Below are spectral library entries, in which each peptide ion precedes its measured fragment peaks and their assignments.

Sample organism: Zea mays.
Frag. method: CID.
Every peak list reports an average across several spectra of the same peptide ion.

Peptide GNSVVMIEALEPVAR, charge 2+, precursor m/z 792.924
241.088	10 b3-H2O
259.102	12 b3
312.161	8
313.145	8
322.145	7
330.172	10 a4
340.155	23 b4-H2O
358.166	20 b4
429.238	13 a5
439.224	12 b5-H2O
440.206	8 b5-NH3
442.269	32 y4
457.233	17 b5
512.276	7
570.263	9 b6-H2O
571.249	12 b6-NH3
571.312	34 y5
588.271	17 b6
673.361	7 a7
683.346	6 b7-H2O
684.330	13 b7-NH3
684.393	34 y6
701.354	13 b7
755.431	54 y7
830.396	9 b8
884.471	100 y8
901.434	10 b9
997.554	60 y9
1128.594	60 y10
1227.664	29 y11
Posterior probability: 99%

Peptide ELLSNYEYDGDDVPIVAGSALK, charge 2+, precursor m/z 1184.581
243.129	4 b2
356.211	5 b3
418.259	5 y4
443.243	6 b4
475.280	27 y5
494.180	5 internal SNYE
539.274	10 b5-H2O
540.267	6
546.316	47 y6
557.284	10 b5
607.263	7
645.383	30 y7
675.326	6
692.352	6 a6
702.335	14 b6-H2O
703.325	15 b6-NH3
720.346	26 b6
758.468	4 y8
814.351	4
831.377	10 b7-H2O
832.368	12 b7-NH3
849.387	26 b7
855.518	100 y9
954.586	11 y10
963.447	5 y18 2+
994.438	5 b8-H2O
995.430	7 b8-NH3
1006.964	11 y19 2+
1012.449	12 b8
1063.504	11 y20 2+
1069.611	8 y11
1127.475	11 b9
1175.561	10 parent-H2O 2+
1176.060	17 parent-NH3 2+
1241.659	11 y13
1356.686	10 y14
1513.616	8 b13
1519.747	7 y15
1649.793	4
Posterior probability: 99%

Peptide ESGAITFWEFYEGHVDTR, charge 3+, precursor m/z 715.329
276.162	22 y2
299.129	15
327.125	22 b4-H2O
345.134	27 b4
412.212	19
440.209	17 b5-H2O
458.218	11 b5
490.257	12 y4
523.243	15
541.253	22 b6-H2O
562.254	19 y9 2+
564.235	13 internal TFWE
626.774	20 y10 2+
627.277	20 y10 2+ isotope
684.331	34 y6
711.302	13 y11-NH3 2+
719.812	58 y11 2+
793.346	45 y12 2+
813.376	31 y7
843.869	100 y13 2+
900.411	32 y14 2+
964.439	17 y16 2+
976.435	22 y8
1007.957	9 y17 2+
1123.502	21 y9
1253.543	12
Posterior probability: 99%